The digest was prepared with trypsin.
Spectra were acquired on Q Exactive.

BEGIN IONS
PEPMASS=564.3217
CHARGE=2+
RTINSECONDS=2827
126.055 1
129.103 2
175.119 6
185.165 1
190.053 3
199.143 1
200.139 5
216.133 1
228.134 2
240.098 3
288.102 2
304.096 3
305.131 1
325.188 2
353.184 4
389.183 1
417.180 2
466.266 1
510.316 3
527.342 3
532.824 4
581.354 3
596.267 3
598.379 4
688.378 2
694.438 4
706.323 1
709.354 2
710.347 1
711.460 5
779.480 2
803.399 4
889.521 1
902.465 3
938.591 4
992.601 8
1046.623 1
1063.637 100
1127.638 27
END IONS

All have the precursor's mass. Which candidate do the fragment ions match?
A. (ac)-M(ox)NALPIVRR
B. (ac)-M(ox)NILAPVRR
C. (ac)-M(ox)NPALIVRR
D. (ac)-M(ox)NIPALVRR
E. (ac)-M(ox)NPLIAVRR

(ac)-M(ox)NILAPVRR, candidate B.

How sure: secure, 99%
Annotation: [(175.119, "y1"), (190.053, "b1"), (240.098, "b2-CH4SO"), (304.096, "b2"), (353.184, "b3-CH4SO"), (389.183, "a3"), (417.180, "b3"), (466.266, "b4-CH4SO"), (510.316, "y4-NH3"), (527.342, "y4"), (581.354, "y5-NH3"), (598.379, "y5"), (694.438, "y6-NH3"), (711.460, "y6"), (889.521, "b8-CH4SO"), (938.591, "y8"), (1127.638, "p")]